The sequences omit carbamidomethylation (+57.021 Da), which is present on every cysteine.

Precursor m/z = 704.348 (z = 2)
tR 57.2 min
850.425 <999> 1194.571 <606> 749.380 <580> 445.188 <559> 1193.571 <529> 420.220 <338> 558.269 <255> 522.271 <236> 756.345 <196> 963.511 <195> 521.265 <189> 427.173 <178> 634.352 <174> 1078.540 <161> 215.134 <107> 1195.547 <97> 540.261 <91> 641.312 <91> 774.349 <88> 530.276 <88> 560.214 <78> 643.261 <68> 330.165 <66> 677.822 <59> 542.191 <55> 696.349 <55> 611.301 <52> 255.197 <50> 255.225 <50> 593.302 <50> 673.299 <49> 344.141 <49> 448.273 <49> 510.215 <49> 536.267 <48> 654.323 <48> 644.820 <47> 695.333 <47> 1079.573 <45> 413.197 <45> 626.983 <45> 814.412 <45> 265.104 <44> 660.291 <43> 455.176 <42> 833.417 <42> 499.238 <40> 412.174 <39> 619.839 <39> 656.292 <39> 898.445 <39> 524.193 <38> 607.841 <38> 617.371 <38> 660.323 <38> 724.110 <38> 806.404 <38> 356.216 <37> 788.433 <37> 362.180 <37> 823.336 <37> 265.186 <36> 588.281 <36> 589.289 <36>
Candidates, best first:
* TIDDLTDITWSK - possible, 50%
* TLDDLTDITWSK - possible, 50%
Peak annotations for the leading candidate:
mz,ion
420.22,y3
521.27,y4
634.35,y5
749.38,y6
850.43,y7
963.51,y8
1078.54,y9
1193.57,y10
215.13,b2
330.17,b3
445.19,b4
558.27,b5
774.35,b7
833.42,y7-NH3
588.28,y10-H2O++
644.82,y11-H2O++
427.17,b4-H2O
540.26,b5-H2O
641.31,b6-H2O
756.35,b7-H2O
530.28,a5
695.33,p-H2O++
344.14,int(IDD)
1194.57,y10 isotope

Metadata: Peptides were generated by digestion with trypsin.